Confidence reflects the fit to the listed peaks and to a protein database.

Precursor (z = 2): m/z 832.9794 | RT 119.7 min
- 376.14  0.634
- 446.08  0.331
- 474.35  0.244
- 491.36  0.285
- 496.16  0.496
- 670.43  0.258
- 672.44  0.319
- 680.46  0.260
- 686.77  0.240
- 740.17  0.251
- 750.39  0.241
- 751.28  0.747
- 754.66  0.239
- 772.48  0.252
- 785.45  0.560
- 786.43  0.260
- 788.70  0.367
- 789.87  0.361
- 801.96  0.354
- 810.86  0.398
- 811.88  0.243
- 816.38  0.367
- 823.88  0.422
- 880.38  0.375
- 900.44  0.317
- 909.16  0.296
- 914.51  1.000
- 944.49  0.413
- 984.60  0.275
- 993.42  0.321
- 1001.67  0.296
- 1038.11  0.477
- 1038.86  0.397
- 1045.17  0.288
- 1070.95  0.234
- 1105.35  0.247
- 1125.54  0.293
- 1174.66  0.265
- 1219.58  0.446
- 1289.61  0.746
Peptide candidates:
#1 (tmt)-TDLLLEPYN(deam)K(tmt) (99%)
Molecular formula: C71[13C]8H127N13[15N]2O23
Monoisotopic mass: 1663.9438 Da
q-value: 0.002
Protein: Myosin-9 (MYH9, P35579)
Protein positions: 290-299
Measured neutral mass: 1663.944 Da
Order not fixed by the main ion series: T1-D2, P7-Y8
Marked peaks: 914.51 -> b6; 751.28 -> y4; 1289.61 -> b9; 376.14 -> y1; 785.45 -> b5; 1219.58 -> y8; 823.88 -> precursor-H2O²⁺; 880.38 -> y5; 446.08 -> b2; 993.42 -> y6; 672.44 -> b4; 491.36 -> y2; 1174.66 -> b8; 786.43 -> b5 isotope

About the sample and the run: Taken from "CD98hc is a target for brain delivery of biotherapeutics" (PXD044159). The sample derives from Homo sapiens. The protease used was trypsin. MS/MS on Orbitrap Fusion, fragmentation by CID. Expect fragment mass errors of up to 0.5 m/z.